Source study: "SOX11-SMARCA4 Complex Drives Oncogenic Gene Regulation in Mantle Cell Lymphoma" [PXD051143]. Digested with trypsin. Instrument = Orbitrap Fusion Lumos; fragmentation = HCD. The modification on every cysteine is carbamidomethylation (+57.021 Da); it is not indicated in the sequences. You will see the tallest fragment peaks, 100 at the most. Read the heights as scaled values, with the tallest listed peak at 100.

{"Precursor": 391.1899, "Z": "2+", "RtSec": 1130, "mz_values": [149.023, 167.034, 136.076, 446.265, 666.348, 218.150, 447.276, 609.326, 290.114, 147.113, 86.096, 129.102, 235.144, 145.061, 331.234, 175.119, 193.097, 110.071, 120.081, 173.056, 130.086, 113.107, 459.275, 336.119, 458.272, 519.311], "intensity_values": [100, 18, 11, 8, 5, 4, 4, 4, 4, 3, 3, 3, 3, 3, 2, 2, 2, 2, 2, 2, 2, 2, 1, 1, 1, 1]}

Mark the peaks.
y1 (147.113); y2 (218.150); y3 (331.234); y4 (446.265); y5 (609.326); y6 (666.348); b2 (173.056); b3 (336.119); y1-H2O (129.102); y1-NH3 (130.086); a2 (145.061); imm L/I (86.096); imm Y (136.076)

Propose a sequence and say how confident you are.
N(+0.98)GYDLAK, 99%